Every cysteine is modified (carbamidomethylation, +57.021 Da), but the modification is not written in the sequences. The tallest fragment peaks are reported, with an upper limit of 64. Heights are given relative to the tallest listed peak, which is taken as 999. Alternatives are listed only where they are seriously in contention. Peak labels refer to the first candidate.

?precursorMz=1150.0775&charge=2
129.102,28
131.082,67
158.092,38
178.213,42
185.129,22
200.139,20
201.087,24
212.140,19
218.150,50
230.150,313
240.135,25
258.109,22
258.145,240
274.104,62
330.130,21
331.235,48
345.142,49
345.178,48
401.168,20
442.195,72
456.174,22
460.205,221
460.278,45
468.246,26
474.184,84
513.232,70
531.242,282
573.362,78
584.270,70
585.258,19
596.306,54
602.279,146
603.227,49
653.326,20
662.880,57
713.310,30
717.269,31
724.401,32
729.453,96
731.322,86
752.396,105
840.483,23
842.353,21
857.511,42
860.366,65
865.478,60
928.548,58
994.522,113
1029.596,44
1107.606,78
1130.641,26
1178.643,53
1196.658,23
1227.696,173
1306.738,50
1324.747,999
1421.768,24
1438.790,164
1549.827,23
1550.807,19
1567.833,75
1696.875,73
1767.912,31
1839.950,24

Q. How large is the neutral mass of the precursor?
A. 2298.140 Da; that is (m/z − 1.00728) times 2.

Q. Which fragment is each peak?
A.
m/z 218.150: y2
m/z 331.235: y3
m/z 460.278: y4
m/z 573.362: y5
m/z 729.453: y7
m/z 857.511: y8
m/z 928.548: y9
m/z 1029.596: y10
m/z 1130.641: y11
m/z 1227.696: y12
m/z 1324.747: y13
m/z 662.880: y13++
m/z 1438.790: y14
m/z 1567.833: y15
m/z 1696.875: y16
m/z 1767.912: y17
m/z 129.102: y1-H2O
m/z 200.139: y2-H2O
m/z 840.483: y8-NH3
m/z 1306.738: y13-H2O
m/z 1421.768: y14-NH3
m/z 1549.827: y15-H2O
m/z 1550.807: y15-NH3
m/z 185.129: int IA
m/z 201.087: int AE
m/z 330.130: int AEE
m/z 401.168: int AAEE
m/z 468.246: int PPTTA
m/z 596.306: int PPTTAQ

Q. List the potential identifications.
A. {"[+42.0106]-TVSMAAEENPPTTAQGVLEIAK": "99%"}

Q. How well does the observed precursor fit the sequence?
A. The m/z calculates to 1150.0779, so the error is -0.4 ppm.

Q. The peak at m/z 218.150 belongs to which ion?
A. m/z 218.150 corresponds to y2, i.e. the last 2 residues (AK), charge 1+.

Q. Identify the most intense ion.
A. You are looking at y13 at m/z 1324.747, which corresponds to the last 13 residues (PPTTAQGVLEIAK), charge 1+.

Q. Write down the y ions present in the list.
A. y2, y3, y4, y5, y7, y8, y9, y10, y11, y12, y13, y14, y15, y16 and y17.